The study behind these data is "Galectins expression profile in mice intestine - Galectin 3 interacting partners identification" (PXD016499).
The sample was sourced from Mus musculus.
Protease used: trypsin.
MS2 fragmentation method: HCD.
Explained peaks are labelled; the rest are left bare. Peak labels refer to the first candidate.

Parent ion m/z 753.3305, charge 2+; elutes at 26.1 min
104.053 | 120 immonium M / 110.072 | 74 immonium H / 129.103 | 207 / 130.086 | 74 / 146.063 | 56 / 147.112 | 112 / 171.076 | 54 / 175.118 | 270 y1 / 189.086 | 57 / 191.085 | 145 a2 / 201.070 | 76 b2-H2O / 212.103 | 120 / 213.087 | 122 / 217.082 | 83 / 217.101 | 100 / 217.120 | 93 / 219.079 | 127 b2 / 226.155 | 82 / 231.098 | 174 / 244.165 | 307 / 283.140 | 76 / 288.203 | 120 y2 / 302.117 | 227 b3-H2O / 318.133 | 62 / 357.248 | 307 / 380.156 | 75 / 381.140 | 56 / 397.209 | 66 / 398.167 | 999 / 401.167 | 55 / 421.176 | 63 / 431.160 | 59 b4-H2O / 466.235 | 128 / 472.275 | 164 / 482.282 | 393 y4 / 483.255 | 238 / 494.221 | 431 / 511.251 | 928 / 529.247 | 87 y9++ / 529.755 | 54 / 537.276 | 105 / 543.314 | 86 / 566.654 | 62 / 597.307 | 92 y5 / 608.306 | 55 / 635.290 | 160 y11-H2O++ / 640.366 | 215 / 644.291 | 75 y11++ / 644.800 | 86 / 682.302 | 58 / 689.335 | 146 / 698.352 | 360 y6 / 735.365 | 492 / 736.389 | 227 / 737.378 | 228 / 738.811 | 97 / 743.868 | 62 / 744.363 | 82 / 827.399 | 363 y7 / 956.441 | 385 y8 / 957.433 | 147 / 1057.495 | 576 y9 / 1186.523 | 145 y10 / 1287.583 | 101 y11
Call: MSTETEETDGHLR
Posterior probability: 99%
PTMs: none; Formula: C59H96N18O26S; Calculated monoisotopic mass: 1504.6464 Da; Precursor error: +0.0 ppm; Explained intensity: 35%; Bond coverage: 10 of 12; Taxon: Mus musculus; Precursor neutral mass: 1504.646 Da; Residues whose order the peaks leave open: M1-S2, G10-H11